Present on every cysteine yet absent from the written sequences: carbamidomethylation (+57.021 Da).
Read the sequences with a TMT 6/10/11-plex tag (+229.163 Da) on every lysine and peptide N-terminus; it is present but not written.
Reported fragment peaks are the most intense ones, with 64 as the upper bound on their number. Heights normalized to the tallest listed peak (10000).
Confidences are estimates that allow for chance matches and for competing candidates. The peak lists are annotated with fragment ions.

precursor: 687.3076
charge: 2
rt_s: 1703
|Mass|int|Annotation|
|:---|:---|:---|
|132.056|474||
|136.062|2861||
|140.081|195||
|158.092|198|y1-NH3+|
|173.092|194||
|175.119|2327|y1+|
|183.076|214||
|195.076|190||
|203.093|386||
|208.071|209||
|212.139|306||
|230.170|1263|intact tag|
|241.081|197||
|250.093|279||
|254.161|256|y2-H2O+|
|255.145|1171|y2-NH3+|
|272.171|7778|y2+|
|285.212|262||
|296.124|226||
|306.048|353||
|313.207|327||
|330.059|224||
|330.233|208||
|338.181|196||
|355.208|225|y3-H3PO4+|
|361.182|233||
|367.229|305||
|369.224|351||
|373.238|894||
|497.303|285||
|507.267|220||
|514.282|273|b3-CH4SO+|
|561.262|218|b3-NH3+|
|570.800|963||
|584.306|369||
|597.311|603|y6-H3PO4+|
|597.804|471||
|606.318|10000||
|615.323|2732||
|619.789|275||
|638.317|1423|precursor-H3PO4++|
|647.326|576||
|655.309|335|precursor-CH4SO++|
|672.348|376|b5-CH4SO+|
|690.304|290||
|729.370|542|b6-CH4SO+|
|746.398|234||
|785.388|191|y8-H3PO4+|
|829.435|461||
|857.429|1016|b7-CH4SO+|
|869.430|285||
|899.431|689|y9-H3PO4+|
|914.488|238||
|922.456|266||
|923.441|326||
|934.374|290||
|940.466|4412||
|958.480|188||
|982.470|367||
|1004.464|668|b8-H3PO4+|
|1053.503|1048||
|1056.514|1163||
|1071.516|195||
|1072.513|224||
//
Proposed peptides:
#1 M(ox)NSTGGQT(ph)PR | 85%
#2 M(ox)NST(ph)GGQTPR | 5%
The site of the modification is ambiguous.
Modified residues: oxidation on M1 and phosphorylation on T8; Elemental formula: C48[13C]4H90N16[15N]O22PS; Monoisotopic mass: 1372.6009 Da; Precursor error: -0.2 ppm; Bonds covered: 2 of 9; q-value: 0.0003; From protein: Protein IWS1 homolog (IWS1, Q96ST2); Measured neutral mass: 1372.601 Da; Order not shown by the fragments: M1-T8

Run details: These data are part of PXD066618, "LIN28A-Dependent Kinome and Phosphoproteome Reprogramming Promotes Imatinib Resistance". The biological source of the sample is Homo sapiens. SP3 cleanup, LysC/trypsin digestion, TMT-11plex labelling with pervanadate-treated pTyr booster channel; SH2-superbinder pTyr enrichment then Ti4+-IMAC pSer/pThr enrichment; high-pH reversed-phase fractionation; nanoLC C18 on a Q Exactive Plus in DDA mode. Conditions of this sample: material: cells; medium: IMDM with GlutaMAX and 10% fetal bovine serum; extract: pSer/pThr phosphopeptides (Ti4+-IMAC). Proteins were subjected to digestion with trypsin. These are HCD spectra acquired on Q Exactive Plus.